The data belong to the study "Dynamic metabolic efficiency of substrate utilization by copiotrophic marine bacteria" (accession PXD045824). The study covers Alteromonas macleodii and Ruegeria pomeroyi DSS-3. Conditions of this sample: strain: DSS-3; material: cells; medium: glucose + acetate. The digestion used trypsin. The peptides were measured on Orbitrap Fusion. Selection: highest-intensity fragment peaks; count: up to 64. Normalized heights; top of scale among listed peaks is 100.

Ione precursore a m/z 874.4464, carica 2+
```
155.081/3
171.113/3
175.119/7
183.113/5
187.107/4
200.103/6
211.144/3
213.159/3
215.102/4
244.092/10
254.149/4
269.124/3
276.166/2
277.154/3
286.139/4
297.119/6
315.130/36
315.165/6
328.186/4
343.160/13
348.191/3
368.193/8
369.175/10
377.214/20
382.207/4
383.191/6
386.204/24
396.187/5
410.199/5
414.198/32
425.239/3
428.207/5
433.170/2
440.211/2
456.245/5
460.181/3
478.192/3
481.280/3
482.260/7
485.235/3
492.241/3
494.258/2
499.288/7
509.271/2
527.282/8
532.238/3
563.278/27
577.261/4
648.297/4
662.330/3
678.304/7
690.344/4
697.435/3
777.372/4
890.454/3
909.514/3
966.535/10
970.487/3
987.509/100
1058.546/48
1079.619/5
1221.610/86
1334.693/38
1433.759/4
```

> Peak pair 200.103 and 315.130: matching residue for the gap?
That is a gap of 115.027, so it matches aspartate (D) (residue mass 115.027).

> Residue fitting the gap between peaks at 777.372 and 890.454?
A residue mass of 113.084, that of leucine or isoleucine (L/I), matches the observed gap of 113.082.

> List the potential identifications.
AGADVIYAPLVDADTTR
Probability correct: 99%
Runners-up: -

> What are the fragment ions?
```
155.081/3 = ?
171.113/3 = ?
175.119/7 = y_1
183.113/5 = ?
187.107/4 = int DV-CO
200.103/6 = b_3
211.144/3 = int PL
213.159/3 = int VI
215.102/4 = int DV
244.092/10 = int GAD
254.149/4 = ?
269.124/3 = ?
276.166/2 = y_2
277.154/3 = int IY
286.139/4 = int ADV
297.119/6 = b_4-H2O
315.130/36 = b_4
315.165/6 = ?
328.186/4 = int DVI
343.160/13 = int GADV
348.191/3 = int IYA
368.193/8 = ?
369.175/10 = ?
377.214/20 = y_3
382.207/4 = ?
383.191/6 = ?
386.204/24 = a_5
396.187/5 = b_5-H2O
410.199/5 = ?
414.198/32 = b_5
425.239/3 = int PLVD
428.207/5 = ?
433.170/2 = ?
440.211/2 = ?
456.245/5 = ?
460.181/3 = ?
478.192/3 = ?
481.280/3 = ?
482.260/7 = ?
485.235/3 = ?
492.241/3 = y_4
494.258/2 = y_9²⁺
499.288/7 = a_6
509.271/2 = b_6-H2O
527.282/8 = b_6
532.238/3 = ?
563.278/27 = y_5
577.261/4 = ?
648.297/4 = ?
662.330/3 = ?
678.304/7 = y_6
690.344/4 = b_7
697.435/3 = ?
777.372/4 = y_7
890.454/3 = y_8
909.514/3 = ?
966.535/10 = ?
970.487/3 = y_9-NH3
987.509/100 = y_9
1058.546/48 = y_10
1079.619/5 = ?
1221.610/86 = y_11
1334.693/38 = y_12
1433.759/4 = y_13
```

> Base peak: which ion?
The identity of the m/z 987.509 peak is y_9: the last 9 residues (PLVDADTTR), charge 1+.

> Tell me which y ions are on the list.
y1, y2, y3, y4, y5, y6, y7, y8, y9, y10, y11, y12 and y13.

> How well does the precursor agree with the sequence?
The m/z should be 874.4467 in theory, so the error is -0.3 ppm.

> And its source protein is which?
Carboxyvinyl-carboxyphosphonate phosphorylmutase (SPO1085, Q5LUG9, Ruegeria pomeroyi), residues 174 to 190.